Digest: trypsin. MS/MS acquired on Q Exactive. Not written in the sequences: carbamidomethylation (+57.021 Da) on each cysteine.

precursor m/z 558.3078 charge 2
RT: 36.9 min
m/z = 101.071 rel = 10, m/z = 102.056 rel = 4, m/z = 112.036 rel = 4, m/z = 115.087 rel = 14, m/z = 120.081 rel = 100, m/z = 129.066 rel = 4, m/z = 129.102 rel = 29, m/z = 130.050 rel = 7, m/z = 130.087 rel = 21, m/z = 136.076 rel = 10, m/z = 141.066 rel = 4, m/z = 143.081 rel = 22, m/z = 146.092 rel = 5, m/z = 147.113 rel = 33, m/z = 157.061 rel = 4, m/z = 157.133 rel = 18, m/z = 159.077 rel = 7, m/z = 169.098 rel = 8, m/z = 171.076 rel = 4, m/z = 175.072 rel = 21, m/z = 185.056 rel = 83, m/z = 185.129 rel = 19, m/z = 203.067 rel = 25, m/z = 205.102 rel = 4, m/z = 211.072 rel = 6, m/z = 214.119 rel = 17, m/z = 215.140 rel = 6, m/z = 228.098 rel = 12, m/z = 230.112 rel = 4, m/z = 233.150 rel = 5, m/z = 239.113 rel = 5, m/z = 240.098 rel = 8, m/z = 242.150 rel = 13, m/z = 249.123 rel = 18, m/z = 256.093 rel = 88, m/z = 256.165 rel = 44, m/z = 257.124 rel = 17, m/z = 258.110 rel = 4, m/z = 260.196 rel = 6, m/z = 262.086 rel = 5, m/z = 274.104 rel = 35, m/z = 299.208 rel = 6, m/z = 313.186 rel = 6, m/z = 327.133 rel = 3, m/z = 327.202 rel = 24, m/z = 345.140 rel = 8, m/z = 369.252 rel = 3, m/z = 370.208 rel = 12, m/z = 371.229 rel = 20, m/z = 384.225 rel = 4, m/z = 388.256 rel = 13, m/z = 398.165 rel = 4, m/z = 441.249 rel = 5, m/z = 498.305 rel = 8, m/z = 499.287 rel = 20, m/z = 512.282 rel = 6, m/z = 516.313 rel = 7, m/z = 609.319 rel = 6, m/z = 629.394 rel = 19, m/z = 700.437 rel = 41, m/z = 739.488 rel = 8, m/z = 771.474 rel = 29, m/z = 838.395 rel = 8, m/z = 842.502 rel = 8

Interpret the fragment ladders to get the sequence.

The precursor appears at m/z 558.3078 with charge 2+; its neutral mass is 1114.601 Da.

y series, read from the C-terminus, beginning at water plus a proton (19.018):
y1 147.113: +128.095 = K
y2 260.196: +113.083 = L/I
y3 388.256: +128.060 = Q
y4 516.313: +128.057 = Q
y5 629.394: +113.081 = L/I
y6 700.437: +71.043 = A
y7 771.474: +71.037 = A
y8 842.502: +71.028 = A
What remains between the final y ion and the whole peptide (MH+)? 273.11 = possibly C(+57.02) + L/I, or S + W (order not shown)

Here is the b series, read from the N-terminus and starting from a proton (1.007):
b2 203.067: +202.060 = possibly A + M, or D + S (order not shown)
b3 274.104: +71.037 = A
b4 345.140: +71.036 = A

These steps get as far as (202.060 Da)AAAALQQLK, leaving the gaps open. L is written for L/I.

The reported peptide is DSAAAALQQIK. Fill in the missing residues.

DS weighs 202.059, for the gap of 202.060.
The peptide's calculated mass is 1114.598 Da.

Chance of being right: 0.99
Explained peaks: 147.11 (y1) | 260.20 (y2) | 388.26 (y3) | 516.31 (y4) | 629.39 (y5) | 700.44 (y6) | 771.47 (y7) | 842.50 (y8) | 203.07 (b2) | 274.10 (b3) | 345.14 (b4) | 129.10 (y1-H2O) | 130.09 (y1-NH3) | 371.23 (y3-NH3) | 498.31 (y4-H2O) | 499.29 (y4-NH3) | 185.06 (b2-H2O) | 256.09 (b3-H2O) | 327.13 (b4-H2O) | 398.17 (b5-H2O) | 175.07 (a2) | 115.09 (int. AA-CO) | 141.07 (int. SA-H2O) | 143.08 (int. AA) | 157.13 (int. AL-CO) | 159.08 (int. SA) | 185.13 (int. AL) | 214.12 (int. AAA) | 230.11 (int. SAA) | 242.15 (int. LQ) | 256.17 (int. AAL) | 257.12 (int. QQ) | 313.19 (int. ALQ) | 327.20 (int. AAAL) | 370.21 (int. LQQ) | 384.23 (int. AALQ) | 441.25 (int. ALQQ) | 101.07 (immonium Q)